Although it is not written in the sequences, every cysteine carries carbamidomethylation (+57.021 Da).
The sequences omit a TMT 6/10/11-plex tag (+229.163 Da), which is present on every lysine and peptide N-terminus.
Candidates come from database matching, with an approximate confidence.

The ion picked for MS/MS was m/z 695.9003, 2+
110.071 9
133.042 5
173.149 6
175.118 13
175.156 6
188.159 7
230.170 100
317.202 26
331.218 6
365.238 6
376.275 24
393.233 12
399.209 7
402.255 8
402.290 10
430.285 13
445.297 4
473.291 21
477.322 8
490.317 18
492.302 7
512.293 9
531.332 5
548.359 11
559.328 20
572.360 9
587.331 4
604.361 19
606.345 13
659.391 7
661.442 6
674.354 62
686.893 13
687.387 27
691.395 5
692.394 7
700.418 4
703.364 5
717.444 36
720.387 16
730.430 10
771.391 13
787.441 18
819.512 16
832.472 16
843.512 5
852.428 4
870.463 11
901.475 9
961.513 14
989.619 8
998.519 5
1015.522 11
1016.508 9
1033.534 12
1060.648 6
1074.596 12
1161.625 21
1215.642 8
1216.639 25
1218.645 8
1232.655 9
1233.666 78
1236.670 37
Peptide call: SQ[Deamidated]LDINNK
ID confidence: 80%
Also possible: SLQ[Deamidated]DINNK - 15%
What each peak is for the first candidate: 230.17 whole tag, 317.20 b1, 376.28 y1, 490.32 y2, 531.33 a3, 559.33 b3, 587.33 y3-NH3, 604.36 y3, 674.35 b4, 686.89 p-H2O 2+, 687.39 p-NH3 2+, 700.42 y4-NH3, 717.44 y4, 787.44 b5, 832.47 y5, 901.48 b6, 1015.52 b7, 1074.60 y7

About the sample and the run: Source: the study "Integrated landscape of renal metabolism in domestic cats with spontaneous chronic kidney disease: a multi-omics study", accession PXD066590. Sample species: Felis catus. Tissue bead-beaten in RIPA, spiked with beta-lactoglobulin, reduced, alkylated, acetone precipitated, trypsin/Lys-C digested, TMT 6-plex labelled, pooled, RP and SCX cleaned; nanoLC-MS/MS on Orbitrap Fusion Lumos, three injections per TMT set. Conditions of this sample: material: kidney cortex. Protein cleavage by trypsin. Instrument | Orbitrap Fusion Lumos.